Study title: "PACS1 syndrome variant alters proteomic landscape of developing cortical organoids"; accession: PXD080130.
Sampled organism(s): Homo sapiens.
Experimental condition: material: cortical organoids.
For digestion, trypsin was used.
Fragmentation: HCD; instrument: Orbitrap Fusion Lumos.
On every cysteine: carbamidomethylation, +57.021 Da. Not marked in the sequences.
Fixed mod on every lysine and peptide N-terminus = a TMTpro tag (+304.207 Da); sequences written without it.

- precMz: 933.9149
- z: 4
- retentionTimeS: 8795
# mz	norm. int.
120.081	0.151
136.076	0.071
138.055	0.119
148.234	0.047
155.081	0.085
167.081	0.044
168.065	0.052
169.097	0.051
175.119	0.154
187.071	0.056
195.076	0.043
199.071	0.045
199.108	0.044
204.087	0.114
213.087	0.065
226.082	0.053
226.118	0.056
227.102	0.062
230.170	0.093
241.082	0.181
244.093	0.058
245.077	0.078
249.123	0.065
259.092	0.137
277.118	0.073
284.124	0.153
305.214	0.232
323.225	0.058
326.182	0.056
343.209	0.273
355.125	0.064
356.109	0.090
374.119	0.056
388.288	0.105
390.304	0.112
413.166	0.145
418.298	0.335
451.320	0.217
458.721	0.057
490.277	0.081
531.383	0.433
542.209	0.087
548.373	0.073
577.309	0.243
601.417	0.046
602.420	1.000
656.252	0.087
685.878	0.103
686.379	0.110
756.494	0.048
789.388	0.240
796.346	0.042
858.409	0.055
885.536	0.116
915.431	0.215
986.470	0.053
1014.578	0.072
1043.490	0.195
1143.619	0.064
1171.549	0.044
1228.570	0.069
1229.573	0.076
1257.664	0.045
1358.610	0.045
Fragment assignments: 120.081 Imm-F | 155.081 internal PG | 169.097 internal AP | 175.119 y1 | 187.071 internal GE | 213.087 internal PD | 226.082 internal EN-H2O | 226.118 internal APG | 241.082 internal EE-H2O | 244.093 internal EN | 245.077 internal ED | 249.123 internal EF-CO | 259.092 internal EE | 277.118 internal EF | 284.124 internal PGE | 305.214 whole tag | 326.182 y3-NH3 | 343.209 y3 | 356.109 internal EED-H2O | 374.119 internal EED | 390.304 a1 | 413.166 internal PGEE | 418.298 b1 | 490.277 y4 | 531.383 b2 | 542.209 internal PGEEE | 577.309 y5 | 602.420 b3 | 656.252 internal PGEEEN | 756.494 b5 | 789.388 y7 | 858.409 y8-H3PO4 | 885.536 b6 | 915.431 y9-H3PO4 | 986.470 y10-H3PO4 | 1014.578 b7 | 1043.490 y11-H3PO4 | 1143.619 b8 | 1171.549 y13-H3PO4 | 1228.570 y14-H3PO4 | 1229.573 y14-H3PO4 13C | 1257.664 b9
Shortlist:
1) ILAPGEEENLEFEEDEEEGGAGAGS(+79.97)PDSFPAR: near certain
PTMs: phosphorylation on S25; Calculated mass: 3731.6324 Da; Mass error: -0.5 ppm; Matched intensity: 78%; From protein: Axin interactor, dorsalization-associated protein (AIDA, Q96BJ3); Protein positions: 120-151; Organism: Homo sapiens; Observed mass: 3731.630 Da